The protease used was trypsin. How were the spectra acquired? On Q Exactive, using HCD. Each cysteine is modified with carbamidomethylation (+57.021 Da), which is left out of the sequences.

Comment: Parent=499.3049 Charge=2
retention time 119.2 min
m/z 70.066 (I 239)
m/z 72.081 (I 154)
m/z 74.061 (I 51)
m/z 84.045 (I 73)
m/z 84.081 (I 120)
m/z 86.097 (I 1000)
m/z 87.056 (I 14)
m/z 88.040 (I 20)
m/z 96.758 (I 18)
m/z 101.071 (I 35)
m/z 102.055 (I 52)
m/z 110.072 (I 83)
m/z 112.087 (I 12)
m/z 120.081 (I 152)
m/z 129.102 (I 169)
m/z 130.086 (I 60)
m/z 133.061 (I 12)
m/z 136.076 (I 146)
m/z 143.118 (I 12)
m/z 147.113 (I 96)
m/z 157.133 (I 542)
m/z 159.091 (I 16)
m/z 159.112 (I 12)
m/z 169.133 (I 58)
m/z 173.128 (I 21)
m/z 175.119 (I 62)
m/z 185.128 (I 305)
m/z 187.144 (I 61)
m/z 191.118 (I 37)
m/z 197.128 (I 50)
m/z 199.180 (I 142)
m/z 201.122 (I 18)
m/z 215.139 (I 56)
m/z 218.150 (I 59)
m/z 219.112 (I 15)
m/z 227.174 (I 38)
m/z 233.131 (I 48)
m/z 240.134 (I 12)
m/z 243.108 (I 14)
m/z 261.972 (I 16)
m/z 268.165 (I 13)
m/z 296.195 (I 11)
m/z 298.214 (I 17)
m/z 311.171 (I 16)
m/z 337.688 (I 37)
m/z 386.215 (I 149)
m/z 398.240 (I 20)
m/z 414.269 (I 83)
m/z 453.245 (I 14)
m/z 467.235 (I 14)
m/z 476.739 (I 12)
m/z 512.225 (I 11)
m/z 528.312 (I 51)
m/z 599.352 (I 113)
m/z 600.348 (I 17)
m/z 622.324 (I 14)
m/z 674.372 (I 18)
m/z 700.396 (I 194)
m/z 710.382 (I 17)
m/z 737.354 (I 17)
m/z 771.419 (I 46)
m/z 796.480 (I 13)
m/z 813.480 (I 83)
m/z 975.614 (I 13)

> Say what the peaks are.
147.113 -> y1 | 218.150 -> y2 | 414.269 -> y4 | 528.312 -> y5 | 599.352 -> y6 | 700.396 -> y7 | 813.480 -> y8 | 185.128 -> b2 | 298.214 -> b3 | 129.102 -> y1-H2O | 130.086 -> y1-NH3 | 201.122 -> y2-NH3 | 398.240 -> y8-H2O^2 | 157.133 -> a2 | 169.133 -> int. PV-CO | 187.144 -> int. LT-CO | 197.128 -> int. PV | 199.180 -> int. LL-CO | 215.139 -> int. LT | 227.174 -> int. LL | 268.165 -> int. PVA | 311.171 -> int. NPV | 70.066 -> imm P | 72.081 -> imm V | 74.061 -> imm T | 84.081 -> imm K-NH3 | 86.097 -> imm L/I | 87.056 -> imm N

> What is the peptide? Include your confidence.
ALLTANPVAK
ID confidence: confident
Alternative assignments: -

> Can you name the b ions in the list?
b2 and b3.